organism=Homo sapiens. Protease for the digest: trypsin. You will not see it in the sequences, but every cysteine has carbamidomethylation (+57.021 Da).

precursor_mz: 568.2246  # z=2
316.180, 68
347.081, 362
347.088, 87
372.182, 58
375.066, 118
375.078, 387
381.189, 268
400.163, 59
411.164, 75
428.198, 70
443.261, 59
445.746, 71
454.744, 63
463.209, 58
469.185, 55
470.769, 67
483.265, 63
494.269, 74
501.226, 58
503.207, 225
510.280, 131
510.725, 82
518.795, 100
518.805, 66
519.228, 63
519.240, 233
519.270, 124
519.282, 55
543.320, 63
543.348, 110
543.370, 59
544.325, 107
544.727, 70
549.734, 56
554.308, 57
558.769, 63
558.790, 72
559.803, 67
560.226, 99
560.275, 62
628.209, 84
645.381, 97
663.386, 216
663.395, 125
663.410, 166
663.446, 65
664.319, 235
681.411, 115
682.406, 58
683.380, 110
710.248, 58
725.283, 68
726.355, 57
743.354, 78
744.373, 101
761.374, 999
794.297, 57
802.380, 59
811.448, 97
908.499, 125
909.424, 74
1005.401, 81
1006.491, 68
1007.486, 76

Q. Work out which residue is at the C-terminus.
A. Residue: lysine (K).

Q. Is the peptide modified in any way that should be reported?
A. Yes, the following: phosphorylation on Y2 and phosphorylation on S6.

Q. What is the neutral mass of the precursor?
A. With 1.00728 as the proton mass, (m/z − 1.00728) × 2 = 1134.435 Da.

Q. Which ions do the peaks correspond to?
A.
y3	411.164
y5	664.319
y6	761.374
y6++	381.189
b2	375.078
b5	725.283
y6-H3PO4	663.395
y6-H2O	743.354
y6-H2O++	372.182
a2	347.081
prec-H3PO4++	519.240

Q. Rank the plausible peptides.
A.
1. MY[Phospho]PPRS[Phospho]PK, secure

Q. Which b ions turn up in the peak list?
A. b2 and b5.

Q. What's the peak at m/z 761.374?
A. m/z 761.374 is identified as y6, representing the last 6 residues (PPRSPK), charge 1+.

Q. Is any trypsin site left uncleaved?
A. It contains 1, located after R5.

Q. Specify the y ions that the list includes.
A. y3, y5 and y6.